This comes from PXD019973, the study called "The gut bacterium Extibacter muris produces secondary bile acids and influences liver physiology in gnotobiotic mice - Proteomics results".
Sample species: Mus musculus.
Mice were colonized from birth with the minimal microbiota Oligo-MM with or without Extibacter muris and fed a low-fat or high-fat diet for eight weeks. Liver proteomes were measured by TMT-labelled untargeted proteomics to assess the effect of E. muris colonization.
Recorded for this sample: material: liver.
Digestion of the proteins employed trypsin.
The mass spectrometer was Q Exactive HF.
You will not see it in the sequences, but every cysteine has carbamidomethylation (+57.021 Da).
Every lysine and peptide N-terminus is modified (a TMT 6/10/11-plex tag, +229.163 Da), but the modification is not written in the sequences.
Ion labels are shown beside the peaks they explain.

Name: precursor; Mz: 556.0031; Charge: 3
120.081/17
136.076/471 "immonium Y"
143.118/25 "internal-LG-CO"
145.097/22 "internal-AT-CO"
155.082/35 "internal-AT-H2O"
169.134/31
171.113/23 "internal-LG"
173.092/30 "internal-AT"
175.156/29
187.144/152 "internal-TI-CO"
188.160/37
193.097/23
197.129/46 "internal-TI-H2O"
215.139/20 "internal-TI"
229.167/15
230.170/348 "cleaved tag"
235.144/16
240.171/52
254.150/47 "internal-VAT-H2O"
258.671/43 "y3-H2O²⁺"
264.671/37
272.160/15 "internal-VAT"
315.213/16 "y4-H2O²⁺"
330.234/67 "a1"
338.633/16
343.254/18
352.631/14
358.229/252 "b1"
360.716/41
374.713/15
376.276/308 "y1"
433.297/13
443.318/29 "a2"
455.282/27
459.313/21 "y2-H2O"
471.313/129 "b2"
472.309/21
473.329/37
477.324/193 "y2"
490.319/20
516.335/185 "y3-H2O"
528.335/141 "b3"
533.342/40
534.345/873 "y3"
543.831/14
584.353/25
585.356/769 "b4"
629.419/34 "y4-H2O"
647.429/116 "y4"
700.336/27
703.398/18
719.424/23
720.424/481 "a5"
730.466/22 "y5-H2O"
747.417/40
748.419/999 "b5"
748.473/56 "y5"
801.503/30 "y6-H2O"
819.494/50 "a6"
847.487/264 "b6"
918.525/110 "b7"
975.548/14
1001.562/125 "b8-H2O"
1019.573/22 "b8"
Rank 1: QLGGYVATIGTK
Conf.: 0.99
Alternatives: none
Formula: C70[13C]8H130N16[15N]2O21
Monoisotopic mass: 1664.9867 Da
Intensity explained: 91%
Bonds covered: 11 of 11
Stretches of unproven order: none